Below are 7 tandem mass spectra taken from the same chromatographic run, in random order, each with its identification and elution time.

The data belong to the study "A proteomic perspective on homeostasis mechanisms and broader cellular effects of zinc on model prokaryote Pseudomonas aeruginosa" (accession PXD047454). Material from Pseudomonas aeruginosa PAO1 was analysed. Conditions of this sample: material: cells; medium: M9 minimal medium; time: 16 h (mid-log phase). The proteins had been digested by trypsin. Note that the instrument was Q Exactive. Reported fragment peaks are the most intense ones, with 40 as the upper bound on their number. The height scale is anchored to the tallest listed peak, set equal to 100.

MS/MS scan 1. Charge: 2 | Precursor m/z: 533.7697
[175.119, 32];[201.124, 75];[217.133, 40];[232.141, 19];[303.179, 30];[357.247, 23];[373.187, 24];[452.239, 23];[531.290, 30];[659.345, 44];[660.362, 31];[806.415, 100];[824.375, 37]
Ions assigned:
175.119	y1
303.179	y2
531.290	y4
659.345	y5
806.415	y6
452.239	y7++
373.187	int PFQ
Rank 1: YPFQVEQR [confident, 99%]
Recorded at 83.7 min

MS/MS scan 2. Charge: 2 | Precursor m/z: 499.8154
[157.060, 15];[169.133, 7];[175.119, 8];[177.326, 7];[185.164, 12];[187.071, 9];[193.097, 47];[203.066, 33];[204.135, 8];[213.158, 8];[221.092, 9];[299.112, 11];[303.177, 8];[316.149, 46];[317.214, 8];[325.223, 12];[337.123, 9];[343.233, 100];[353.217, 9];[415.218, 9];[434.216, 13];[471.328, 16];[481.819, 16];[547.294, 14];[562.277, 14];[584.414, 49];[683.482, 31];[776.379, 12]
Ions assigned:
343.233	y3
471.328	y4
584.414	y5
683.482	y6
203.066	b2
316.149	b3
415.218	b4
325.223	y3-H2O
185.164	int LV-CO
213.158	int LV
Rank 1: SDLVIKPVK [confident, 99%]
Recorded at 55.6 min

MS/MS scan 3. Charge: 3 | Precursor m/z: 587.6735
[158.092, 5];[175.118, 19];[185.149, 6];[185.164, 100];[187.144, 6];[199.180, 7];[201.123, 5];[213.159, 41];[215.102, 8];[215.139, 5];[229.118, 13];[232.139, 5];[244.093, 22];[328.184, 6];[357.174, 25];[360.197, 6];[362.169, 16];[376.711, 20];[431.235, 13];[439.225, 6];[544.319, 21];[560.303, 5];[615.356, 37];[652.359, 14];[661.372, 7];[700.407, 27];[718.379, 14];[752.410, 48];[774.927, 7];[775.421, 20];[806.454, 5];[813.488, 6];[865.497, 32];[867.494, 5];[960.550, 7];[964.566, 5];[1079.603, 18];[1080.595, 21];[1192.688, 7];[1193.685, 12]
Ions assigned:
175.118	y1
232.139	y2
360.197	y3
431.235	y4
544.319	y5
615.356	y6
752.410	y7
376.711	y7++
865.497	y8
964.566	y9
1079.603	y10
1192.688	y11
718.379	y13++
774.927	y14++
213.159	b2
158.092	y1-NH3
652.359	y12-NH3++
185.164	a2
201.123	int LD-CO
215.102	int DV
229.118	int LD
244.093	int DQ
328.184	int LDV
357.174	int LDQ
Rank 1: VILDQLDVIHALAQGR [confident, 99%]
Recorded at 171.7 min

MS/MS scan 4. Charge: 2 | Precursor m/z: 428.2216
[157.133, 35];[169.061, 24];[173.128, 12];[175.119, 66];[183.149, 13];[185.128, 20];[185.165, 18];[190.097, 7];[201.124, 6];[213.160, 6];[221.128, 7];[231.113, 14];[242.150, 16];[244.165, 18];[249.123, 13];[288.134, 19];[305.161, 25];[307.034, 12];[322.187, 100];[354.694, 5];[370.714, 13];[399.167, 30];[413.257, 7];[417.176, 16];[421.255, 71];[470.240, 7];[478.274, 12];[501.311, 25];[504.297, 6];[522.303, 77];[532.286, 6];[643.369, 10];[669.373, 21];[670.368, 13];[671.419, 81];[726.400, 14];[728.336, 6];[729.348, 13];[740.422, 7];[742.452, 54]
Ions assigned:
175.119	y1
322.187	y2
421.255	y3
522.303	y4
669.373	y5
305.161	y2-NH3
504.297	y4-H2O
354.694	y6-H2O++
169.061	b2-H2O
417.176	b4-H2O
173.128	int TV-CO
201.124	int TV
221.128	int FT-CO
231.113	int FT-H2O
249.123	int FT
Rank 1: EGFTVFR [confident, 99%]
Recorded at 106.7 min

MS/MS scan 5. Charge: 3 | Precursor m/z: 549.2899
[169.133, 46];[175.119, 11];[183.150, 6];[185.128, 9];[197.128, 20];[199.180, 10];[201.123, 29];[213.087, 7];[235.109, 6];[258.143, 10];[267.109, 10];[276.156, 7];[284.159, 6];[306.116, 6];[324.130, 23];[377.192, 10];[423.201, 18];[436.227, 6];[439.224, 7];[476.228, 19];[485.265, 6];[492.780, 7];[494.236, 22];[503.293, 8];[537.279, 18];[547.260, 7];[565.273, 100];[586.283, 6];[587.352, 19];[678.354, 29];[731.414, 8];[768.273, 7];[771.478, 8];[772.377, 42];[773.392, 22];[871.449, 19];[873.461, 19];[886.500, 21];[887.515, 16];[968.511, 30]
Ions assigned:
276.156	y2
439.224	y3
586.283	y4
772.377	y6
871.449	y7
436.227	y7++
968.511	y8
267.109	b2
324.130	b3
423.201	b4
494.236	b5
565.273	b6
678.354	b7
258.143	y2-H2O
306.116	b3-H2O
476.228	b5-H2O
547.260	b6-H2O
537.279	a6
169.133	int PV-CO
185.128	int AI
197.128	int PV
284.159	int PVS
Rank 1: EHGVAAIPVSVFYEK [confident, 99%]
Recorded at 133.4 min

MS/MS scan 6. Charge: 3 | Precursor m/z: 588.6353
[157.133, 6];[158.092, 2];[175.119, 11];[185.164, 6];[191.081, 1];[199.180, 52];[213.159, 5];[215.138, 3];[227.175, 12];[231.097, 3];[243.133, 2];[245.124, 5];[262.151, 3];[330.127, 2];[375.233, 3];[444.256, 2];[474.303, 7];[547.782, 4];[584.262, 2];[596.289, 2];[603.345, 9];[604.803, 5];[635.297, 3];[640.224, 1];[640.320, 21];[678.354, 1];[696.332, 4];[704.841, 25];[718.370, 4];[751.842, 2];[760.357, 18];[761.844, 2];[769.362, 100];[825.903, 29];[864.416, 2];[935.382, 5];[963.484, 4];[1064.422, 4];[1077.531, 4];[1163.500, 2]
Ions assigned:
175.119	y1
262.151	y2
375.233	y3
474.303	y4
603.345	y5
718.370	y6
547.782	y9++
604.803	y10++
640.320	y11++
704.841	y12++
769.362	y13++
825.903	y14++
227.175	b2
158.092	y1-NH3
245.124	y2-NH3
1077.531	y9-NH3
596.289	y10-NH3++
696.332	y12-NH3++
760.357	y13-H2O++
199.180	a2
185.164	int VI-CO
213.159	int VI
215.138	int IE-CO
243.133	int IE
330.127	int EEA
Rank 1: IIEEANGYRDEVISR [confident, 99%]
Recorded at 83.4 min

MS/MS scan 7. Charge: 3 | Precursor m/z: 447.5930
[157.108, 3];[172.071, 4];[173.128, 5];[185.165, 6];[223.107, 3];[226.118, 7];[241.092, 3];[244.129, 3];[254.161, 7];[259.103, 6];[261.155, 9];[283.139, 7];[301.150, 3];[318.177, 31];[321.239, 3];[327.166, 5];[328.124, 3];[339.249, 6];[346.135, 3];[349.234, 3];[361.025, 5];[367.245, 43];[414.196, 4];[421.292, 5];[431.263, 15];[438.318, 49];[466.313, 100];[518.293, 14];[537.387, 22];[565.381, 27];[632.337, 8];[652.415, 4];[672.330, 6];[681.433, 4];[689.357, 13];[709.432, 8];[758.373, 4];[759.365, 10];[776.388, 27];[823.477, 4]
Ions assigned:
261.155	y2
318.177	y3
431.263	y4
518.293	y5
632.337	y6
689.357	y7
776.388	y8
254.161	b2
367.245	b3
466.313	b4
565.381	b5
652.415	b6
709.432	b7
823.477	b8
244.129	y2-NH3
301.150	y3-NH3
672.330	y7-NH3
758.373	y8-H2O
759.365	y8-NH3
349.234	b3-H2O
339.249	a3
438.318	a4
537.387	a5
172.071	int GN
241.092	int SGN-H2O
259.103	int SGN
346.135	int SGNS
Rank 1: RPLVVSGNSLGNK [confident, 99%]
Recorded at 53.5 min